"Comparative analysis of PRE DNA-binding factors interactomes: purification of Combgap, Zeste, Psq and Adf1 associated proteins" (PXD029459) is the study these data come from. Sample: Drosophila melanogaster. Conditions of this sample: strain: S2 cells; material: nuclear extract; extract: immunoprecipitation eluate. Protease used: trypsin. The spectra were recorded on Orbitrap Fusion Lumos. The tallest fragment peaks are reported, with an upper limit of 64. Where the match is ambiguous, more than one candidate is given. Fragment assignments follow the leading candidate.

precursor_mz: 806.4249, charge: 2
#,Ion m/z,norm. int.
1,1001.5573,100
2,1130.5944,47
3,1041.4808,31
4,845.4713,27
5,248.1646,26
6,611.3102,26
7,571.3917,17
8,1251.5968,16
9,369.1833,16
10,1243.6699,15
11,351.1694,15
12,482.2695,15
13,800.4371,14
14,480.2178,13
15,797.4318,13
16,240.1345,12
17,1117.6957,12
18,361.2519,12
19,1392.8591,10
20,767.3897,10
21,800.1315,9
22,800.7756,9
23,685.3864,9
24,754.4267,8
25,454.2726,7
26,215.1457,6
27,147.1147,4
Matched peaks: y1 (147.1147) | y2 (248.1646) | y3 (361.2519) | y5 (571.3917) | y7 (845.4713) | y9 (1001.5573) | y10 (1130.5944) | y11 (1243.6699) | b2 (240.1345) | b3 (369.1833) | b4 (482.2695) | b5 (611.3102) | b7 (767.3897) | b9 (1041.4808) | b11 (1251.5968) | b3-18 (351.1694) | a4 (454.2726) | p-18^2+ (797.4318)
Best hit: (pyro)-QKELEGVC(cam)NPIITK (prob. 99%)
Modifications: cyclisation to pyroglutamate on the N-terminus and carbamidomethylation on C8; Formula: C70H118N18O23S; Theoretical neutral mass: 1610.8338 Da; Matched intensity: 82%; Cleavages seen: 9 of 13; Protein: Heat shock 70 kDa protein cognate 4 (Hsc70-4, P11147); Taxon: Drosophila melanogaster; Measured neutral mass: 1610.835 Da